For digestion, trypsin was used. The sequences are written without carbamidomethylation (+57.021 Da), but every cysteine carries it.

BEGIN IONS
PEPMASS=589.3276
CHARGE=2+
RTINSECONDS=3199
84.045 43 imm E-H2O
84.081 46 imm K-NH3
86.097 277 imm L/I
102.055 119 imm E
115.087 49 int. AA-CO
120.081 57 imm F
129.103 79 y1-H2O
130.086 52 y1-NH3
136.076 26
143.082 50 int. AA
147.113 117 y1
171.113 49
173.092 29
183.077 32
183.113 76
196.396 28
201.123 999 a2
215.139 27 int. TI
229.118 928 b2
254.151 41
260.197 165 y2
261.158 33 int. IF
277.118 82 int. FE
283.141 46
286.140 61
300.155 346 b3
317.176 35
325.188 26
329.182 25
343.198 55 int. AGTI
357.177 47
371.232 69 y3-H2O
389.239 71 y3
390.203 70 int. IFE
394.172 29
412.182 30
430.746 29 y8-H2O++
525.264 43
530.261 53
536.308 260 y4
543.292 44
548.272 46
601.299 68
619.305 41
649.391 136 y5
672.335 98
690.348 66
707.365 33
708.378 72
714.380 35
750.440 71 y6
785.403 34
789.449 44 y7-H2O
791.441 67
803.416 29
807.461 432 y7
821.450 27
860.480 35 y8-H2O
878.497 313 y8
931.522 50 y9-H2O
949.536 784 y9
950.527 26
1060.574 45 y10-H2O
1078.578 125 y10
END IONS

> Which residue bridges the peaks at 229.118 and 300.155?
A difference of 71.037 is observed; it matches alanine (A), residue mass 71.037.

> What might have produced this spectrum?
{"VEAAGTIFEIK": "99%"}

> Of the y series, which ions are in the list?
y1, y2, y3, y4, y5, y6, y7, y8, y9 and y10.

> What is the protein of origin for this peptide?
non-specific serine/threonine protein kinase (SMACR_08843, A0A8S8ZHF6), residues 143 to 153.

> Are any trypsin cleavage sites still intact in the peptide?
Missed sites: 0.

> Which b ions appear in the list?
b2 and b3.